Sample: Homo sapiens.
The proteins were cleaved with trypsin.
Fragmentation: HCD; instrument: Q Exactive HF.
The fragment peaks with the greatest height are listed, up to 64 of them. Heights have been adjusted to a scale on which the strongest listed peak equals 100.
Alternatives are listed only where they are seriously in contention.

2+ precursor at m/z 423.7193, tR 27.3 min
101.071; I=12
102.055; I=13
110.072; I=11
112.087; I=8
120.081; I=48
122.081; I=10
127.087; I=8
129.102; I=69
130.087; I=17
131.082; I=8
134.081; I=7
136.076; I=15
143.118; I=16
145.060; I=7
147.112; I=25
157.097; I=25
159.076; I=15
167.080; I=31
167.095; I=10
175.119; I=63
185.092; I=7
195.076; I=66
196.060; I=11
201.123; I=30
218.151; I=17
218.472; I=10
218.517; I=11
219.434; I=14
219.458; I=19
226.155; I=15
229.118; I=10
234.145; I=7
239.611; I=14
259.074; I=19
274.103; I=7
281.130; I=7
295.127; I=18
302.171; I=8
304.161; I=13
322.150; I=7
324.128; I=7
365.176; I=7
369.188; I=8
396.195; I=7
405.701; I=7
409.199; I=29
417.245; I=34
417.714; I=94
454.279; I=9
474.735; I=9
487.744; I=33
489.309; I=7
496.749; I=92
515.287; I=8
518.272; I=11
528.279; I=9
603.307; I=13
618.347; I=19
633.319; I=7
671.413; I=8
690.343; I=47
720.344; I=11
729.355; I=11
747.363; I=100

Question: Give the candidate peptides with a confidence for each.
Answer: VGSE(cam)IER
Conf.: 0.90

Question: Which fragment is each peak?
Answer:
Imm-E	102.055
Imm-R-NH3	112.087
a2	129.102
b2	157.097
y1	175.119
y2	304.161
y6-H2O 2+	365.176
y3	417.245
y4	603.307
y5	690.343
y6-H2O	729.355
y6	747.363

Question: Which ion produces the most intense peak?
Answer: mz=747.363; ion=y6; description=the last 6 residues (GSEIER), charge 1+

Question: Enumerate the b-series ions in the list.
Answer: b2.

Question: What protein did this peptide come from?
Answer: Heterogeneous nuclear ribonucleoprotein M (HNRNPM, P52272), residues 430 to 436.